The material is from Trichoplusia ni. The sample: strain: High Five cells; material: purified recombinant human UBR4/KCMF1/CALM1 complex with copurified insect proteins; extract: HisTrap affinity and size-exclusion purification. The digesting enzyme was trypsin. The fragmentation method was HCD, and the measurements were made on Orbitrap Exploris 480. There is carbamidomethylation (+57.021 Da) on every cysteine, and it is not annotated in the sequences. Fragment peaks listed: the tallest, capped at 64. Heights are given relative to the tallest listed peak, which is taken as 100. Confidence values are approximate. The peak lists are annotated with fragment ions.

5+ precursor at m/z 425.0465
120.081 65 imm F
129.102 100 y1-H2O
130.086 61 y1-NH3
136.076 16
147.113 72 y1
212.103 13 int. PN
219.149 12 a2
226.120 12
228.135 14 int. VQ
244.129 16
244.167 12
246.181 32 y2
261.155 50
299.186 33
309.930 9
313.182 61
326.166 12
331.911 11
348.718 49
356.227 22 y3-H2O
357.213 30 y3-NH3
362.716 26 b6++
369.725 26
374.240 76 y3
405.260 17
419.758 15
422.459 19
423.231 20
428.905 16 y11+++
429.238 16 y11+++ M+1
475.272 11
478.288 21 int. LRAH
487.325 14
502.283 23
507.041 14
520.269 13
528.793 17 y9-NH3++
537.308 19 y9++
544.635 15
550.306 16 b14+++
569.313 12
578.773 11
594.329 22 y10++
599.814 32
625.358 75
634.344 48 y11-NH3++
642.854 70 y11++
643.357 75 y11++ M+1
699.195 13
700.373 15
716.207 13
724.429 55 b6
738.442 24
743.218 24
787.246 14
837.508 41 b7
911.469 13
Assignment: VFLRAHLPNQQRTSVQVK
Assignment confidence: probable, 90%
PTMs: none | Monoisotopic mass: 2120.1967 Da | Mass error: -0.3 ppm | Cleavages seen: 8 of 17 | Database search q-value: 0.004 | From protein: non-specific serine/threonine protein kinase (LOC113493668, A0A7E5VGT0) | Measured neutral mass: 2120.196 Da | Order taken from the database: V1-H6, Q10-S14